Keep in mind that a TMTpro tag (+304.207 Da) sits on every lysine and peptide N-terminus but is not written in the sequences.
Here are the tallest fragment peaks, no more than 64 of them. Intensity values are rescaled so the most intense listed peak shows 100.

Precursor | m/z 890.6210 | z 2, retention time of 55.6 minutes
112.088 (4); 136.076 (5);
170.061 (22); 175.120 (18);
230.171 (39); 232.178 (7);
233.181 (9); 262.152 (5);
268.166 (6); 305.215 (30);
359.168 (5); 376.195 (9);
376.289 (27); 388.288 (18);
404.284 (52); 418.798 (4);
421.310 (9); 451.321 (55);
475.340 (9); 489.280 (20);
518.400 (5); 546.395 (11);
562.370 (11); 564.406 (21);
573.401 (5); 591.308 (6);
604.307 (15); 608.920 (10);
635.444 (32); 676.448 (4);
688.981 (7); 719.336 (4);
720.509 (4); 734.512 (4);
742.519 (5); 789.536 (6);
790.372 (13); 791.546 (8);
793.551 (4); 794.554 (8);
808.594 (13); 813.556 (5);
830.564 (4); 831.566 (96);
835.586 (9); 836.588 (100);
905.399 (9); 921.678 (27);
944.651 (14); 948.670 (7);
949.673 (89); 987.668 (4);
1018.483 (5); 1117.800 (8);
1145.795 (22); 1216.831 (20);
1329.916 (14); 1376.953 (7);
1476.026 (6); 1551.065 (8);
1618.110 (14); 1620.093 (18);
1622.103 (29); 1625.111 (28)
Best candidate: VKIPVAIK
Estimated probability: 99%
Modifications: only the fixed ones; Elemental formula: C66[13C]21H153N13[15N]6O18; Theoretical neutral mass: 1779.2168 Da; Mass error: +6.0 ppm; Matched intensity: 62%; Bonds covered: 7 of 7; Neutral mass: 1779.227 Da; Stretches of unproven order: none
Fragment ions: 451.321 = y1 | 564.406 = y2 | 635.444 = y3 | 734.512 = y4 | 831.566 = y5 | 944.651 = y6 | 1376.953 = y7 | 688.981 = y7^2 | 404.284 = b1 | 836.588 = b2 | 949.673 = b3 | 1145.795 = b5 | 573.401 = b5^2 | 1216.831 = b6 | 608.920 = b6^2 | 1329.916 = b7 | 546.395 = y2-H2O | 376.289 = a1 | 808.594 = a2 | 921.678 = a3 | 1117.800 = a5 | 268.166 = internal-PVA | 742.519 = internal-KIPV | 305.215 = whole tag

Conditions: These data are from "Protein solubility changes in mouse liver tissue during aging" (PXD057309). Biological source: Mus musculus. Enzyme: trypsin. Instrument: Orbitrap Exploris 480; fragmentation: HCD.